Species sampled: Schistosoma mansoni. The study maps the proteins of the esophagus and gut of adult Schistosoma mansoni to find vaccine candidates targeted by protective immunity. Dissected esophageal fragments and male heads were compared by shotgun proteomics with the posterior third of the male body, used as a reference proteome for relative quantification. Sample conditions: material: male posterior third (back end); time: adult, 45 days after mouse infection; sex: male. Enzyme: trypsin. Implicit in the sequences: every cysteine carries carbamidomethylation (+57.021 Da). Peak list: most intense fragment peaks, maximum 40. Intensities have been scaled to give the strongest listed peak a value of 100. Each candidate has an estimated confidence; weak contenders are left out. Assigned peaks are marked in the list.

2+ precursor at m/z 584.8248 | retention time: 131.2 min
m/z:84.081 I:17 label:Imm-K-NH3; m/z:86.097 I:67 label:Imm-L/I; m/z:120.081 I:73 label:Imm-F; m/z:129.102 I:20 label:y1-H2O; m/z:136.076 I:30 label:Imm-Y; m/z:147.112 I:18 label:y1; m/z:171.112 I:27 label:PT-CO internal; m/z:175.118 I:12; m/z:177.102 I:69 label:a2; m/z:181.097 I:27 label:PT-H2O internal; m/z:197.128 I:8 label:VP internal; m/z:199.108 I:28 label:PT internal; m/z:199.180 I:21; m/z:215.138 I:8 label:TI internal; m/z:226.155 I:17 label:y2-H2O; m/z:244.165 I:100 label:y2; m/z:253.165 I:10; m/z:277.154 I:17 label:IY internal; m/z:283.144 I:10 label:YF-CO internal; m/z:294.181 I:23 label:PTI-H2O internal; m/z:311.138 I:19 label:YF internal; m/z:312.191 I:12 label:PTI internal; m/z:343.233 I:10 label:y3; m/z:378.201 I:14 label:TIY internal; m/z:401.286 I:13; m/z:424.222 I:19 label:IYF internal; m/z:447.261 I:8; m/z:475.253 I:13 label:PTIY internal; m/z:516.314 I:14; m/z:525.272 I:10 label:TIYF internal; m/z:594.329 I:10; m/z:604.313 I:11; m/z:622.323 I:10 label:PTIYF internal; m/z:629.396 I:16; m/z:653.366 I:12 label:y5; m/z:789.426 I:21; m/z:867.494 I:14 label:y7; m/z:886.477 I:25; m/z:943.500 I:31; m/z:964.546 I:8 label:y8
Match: GFPTIYFVPK
P(correct): 99%
Chemical formula: C60H85N11O13
Error: +1.9 ppm
Backbone bonds with an ion: 6 of 9
Probable second peptide in the scan: LLGPCLDILR [z=2] - 175.118 = y1 | 401.286 = y3 | 516.314 = y4 | 629.396 = y5 | 789.426 = y6 | 886.477 = y7 | 943.500 = y8